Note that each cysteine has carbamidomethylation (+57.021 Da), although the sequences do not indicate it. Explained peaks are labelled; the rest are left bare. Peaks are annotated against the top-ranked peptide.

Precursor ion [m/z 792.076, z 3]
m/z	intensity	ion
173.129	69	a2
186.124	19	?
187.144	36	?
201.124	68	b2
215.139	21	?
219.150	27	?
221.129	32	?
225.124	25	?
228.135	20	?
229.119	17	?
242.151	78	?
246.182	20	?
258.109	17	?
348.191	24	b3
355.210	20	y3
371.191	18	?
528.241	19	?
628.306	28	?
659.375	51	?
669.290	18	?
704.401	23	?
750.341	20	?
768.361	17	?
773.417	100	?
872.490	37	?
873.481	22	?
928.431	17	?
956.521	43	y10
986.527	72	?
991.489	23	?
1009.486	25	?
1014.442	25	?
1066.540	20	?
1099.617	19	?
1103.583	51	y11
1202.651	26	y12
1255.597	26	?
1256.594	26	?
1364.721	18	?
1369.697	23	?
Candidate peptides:
#1 TVFVFSQDFTVFGGSLSSIHAK - 0.90
Molecular formula: C111H164N26O32; Theoretical neutral mass: 2373.2005 Da; Intensity explained: 24%; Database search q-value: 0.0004; Stretches of unproven order: T1-V2, V4-T10, G13-I19, H20-K22
Further peaks fit a co-eluting peptide: LQESEVHSVYTLNVNGQEVVK, charge 3, m/z 791.41; its peaks: 242.15 (b2) | 246.18 (y2) | 371.19 (b3) | 659.38 (y6) | 773.42 (y7) | 872.49 (y8) | 986.53 (y9) | 1099.62 (y10)

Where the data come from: Digestion protease: trypsin. The data were collected using HCD fragmentation.